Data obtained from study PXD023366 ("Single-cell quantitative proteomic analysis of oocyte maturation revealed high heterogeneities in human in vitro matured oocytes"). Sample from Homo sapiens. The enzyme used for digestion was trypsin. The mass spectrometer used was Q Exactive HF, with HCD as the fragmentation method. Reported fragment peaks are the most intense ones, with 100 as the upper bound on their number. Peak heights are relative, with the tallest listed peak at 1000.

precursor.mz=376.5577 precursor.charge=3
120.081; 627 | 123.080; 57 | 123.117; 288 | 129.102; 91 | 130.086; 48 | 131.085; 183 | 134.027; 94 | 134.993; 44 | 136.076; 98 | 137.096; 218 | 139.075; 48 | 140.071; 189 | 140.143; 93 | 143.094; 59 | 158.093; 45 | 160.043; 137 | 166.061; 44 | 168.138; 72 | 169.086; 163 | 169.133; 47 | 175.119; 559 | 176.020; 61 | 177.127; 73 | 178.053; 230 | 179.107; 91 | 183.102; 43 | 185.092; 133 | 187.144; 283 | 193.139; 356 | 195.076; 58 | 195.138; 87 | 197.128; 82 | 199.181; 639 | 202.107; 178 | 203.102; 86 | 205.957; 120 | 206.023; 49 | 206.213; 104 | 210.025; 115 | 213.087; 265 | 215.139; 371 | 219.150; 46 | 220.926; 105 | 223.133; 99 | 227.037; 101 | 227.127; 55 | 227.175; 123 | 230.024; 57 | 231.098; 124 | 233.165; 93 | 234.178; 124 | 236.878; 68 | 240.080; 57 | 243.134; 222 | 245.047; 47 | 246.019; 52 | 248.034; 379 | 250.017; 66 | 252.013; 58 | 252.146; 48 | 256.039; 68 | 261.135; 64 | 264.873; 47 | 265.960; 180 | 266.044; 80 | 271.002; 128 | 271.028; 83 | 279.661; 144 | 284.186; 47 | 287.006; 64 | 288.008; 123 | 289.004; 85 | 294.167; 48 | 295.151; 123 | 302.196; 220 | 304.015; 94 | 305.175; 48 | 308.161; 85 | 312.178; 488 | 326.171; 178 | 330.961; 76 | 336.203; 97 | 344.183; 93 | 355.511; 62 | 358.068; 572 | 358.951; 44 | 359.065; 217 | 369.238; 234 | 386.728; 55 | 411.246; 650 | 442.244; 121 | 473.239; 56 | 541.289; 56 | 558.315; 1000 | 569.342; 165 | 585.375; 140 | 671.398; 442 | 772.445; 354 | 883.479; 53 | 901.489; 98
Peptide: LLETLFVHR - 0.99
PTMs: none
Intensity explained: 39%
Backbone bonds with an ion: 7 of 8
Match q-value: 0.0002
Species: Homo sapiens
Observed mass: 1126.651 Da
Residues whose order the peaks leave open: none
Assignments: [(120.081, "F immonium"), (158.093, "y1-NH3"), (175.119, "y1"), (199.181, "a2"), (227.175, "b2"), (279.661, "y4++"), (294.167, "y2-H2O"), (295.151, "y2-NH3"), (312.178, "y2"), (326.171, "int LET-H2O"), (336.203, "y5++"), (344.183, "int LET"), (386.728, "y6++"), (411.246, "y3"), (442.244, "y7-H2O++"), (541.289, "y4-NH3"), (558.315, "y4"), (671.398, "y5"), (772.445, "y6"), (883.479, "y7-H2O"), (901.489, "y7")]